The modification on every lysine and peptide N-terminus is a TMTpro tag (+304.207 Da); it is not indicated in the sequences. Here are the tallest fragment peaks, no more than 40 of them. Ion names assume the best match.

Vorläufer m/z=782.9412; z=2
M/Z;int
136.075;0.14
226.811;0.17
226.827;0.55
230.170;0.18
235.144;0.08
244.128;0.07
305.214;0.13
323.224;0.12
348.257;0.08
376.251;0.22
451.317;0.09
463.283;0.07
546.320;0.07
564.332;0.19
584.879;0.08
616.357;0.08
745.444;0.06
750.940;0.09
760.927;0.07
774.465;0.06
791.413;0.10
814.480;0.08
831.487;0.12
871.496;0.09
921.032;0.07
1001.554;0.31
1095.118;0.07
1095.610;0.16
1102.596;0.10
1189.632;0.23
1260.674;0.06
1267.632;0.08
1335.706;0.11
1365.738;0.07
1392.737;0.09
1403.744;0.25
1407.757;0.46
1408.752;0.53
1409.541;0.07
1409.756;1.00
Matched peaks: y9 (791.413); y11 +PL (1001.554); y12 +T (1102.596); y13 +S (1189.632); b1 +A (376.251); b2 +S (463.283); b3 +T (564.332); b5 +PL (774.465); b6 +G (831.487); b3-H2O (546.320); a1 (348.257); cleaved tag (305.214)
Candidate: ASTPLGVGGFGAAR
Match confidence: strong
Calculated mass: 1563.8694 Da
Mass error: -1.0 ppm
Matched intensity: 25%
Backbone bonds with an ion: 5 of 13
Residues whose order the peaks leave open: P4-L5, V7-R14

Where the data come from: Proteins were proteolysed with trypsin. The measurements were made on Orbitrap Fusion Lumos.